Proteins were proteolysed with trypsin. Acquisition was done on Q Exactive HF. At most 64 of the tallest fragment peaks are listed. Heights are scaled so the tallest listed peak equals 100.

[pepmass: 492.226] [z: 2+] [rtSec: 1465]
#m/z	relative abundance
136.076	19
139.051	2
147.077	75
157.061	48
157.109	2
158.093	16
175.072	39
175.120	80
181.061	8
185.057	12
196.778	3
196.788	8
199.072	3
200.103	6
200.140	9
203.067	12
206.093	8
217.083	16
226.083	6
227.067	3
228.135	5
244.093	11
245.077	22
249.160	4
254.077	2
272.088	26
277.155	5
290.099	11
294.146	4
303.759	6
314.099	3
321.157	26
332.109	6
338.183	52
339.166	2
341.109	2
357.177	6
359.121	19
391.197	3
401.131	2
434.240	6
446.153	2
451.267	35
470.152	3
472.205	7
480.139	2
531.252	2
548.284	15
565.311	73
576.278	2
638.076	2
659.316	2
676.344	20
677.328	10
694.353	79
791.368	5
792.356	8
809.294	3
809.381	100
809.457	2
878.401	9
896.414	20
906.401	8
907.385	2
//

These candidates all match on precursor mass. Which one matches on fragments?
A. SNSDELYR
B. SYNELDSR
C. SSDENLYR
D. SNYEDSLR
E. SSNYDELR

It's C: SSDENLYR. Matched b and y ions stand at 4 for A, 2 for B, 9 for C, 2 for D and 4 for E.

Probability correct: 0.99
Fragment assignments: Imm-Y at 136.076, a_2 at 147.077, b_2-18 at 157.061, y_1-18 at 157.109, y_1-17 at 158.093, b_2 at 175.072, y_1 at 175.120, internal SD-18 at 185.057, internal NL-28 at 200.140, internal SD at 203.067, internal DE-28 at 217.083, internal EN-18 at 226.083, internal DE-18 at 227.067, internal NL at 228.135, internal EN at 244.093, internal DE at 245.077, internal LY-28 at 249.160, b_3-18 at 272.088, internal LY at 277.155, b_3 at 290.099, internal SDE-18 at 314.099, y_2-17 at 321.157, internal SDE at 332.109, y_2 at 338.183, y_5-17^2 at 339.166, internal DEN-18 at 341.109, internal ENL at 357.177, internal DEN at 359.121, internal NLY at 391.197, b_4-18 at 401.131, y_3-17 at 434.240, internal SDEN at 446.153, y_3 at 451.267, internal DENL at 472.205, y_4-17 at 548.284, y_4 at 565.311, y_5-18 at 676.344, y_5-17 at 677.328, y_5 at 694.353, y_6-18 at 791.368, y_6-17 at 792.356, y_6 at 809.381, y_7-18 at 878.401, y_7 at 896.414